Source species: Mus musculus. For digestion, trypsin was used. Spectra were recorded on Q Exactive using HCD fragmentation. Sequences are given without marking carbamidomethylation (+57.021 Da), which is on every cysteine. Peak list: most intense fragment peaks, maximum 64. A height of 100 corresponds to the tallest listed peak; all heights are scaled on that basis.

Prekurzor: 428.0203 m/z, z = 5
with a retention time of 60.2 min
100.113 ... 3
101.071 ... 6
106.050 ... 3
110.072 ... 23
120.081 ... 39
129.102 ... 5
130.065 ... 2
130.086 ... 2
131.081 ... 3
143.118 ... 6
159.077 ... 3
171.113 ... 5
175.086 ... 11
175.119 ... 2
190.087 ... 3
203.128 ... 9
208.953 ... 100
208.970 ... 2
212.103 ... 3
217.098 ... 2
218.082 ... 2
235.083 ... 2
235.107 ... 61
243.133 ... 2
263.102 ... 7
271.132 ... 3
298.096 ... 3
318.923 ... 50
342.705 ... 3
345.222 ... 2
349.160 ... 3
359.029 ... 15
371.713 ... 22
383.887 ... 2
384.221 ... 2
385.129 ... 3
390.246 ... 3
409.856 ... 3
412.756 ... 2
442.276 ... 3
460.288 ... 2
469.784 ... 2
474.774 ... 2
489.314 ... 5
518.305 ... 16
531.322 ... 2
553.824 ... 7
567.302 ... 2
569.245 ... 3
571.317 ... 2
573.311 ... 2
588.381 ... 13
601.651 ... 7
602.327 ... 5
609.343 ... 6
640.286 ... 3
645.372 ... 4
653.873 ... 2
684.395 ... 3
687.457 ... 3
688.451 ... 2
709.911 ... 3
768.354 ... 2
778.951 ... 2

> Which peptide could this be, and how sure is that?
#1 DFASCHLAQAPNHVVVSRK - 0.99

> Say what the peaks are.
- imm. Q, 101.071
- imm. H, 110.072
- imm. F, 120.081
- y1-H2O+, 129.102
- y1-NH3+, 130.086
- a2+, 235.107
- b2+, 263.102
- PNH internal, 349.160
- LAQA internal, 384.221
- SCH internal, 385.129
- y3+, 390.246
- y7++, 412.756
- VVSR internal, 442.276
- y8++, 469.784
- y4+, 489.314
- y9++, 518.305
- y10++, 553.824
- y5+, 588.381
- y16+++, 601.651
- y11-NH3++, 609.343
- y6+, 687.457
- y13++, 709.911

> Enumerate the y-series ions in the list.
y3, y4, y5, y6, y7, y8, y9, y10, y13 and y16.

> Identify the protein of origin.
Serotransferrin (Tf, Q921I1), residues 593 to 611; the same sequence is also encoded elsewhere (other genes: 1).

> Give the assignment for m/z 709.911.
m/z 709.911 represents y13++, namely the last 13 residues (LAQAPNHVVVSRK), charge 2+.

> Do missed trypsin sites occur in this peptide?
Count: 1. Location: after R18.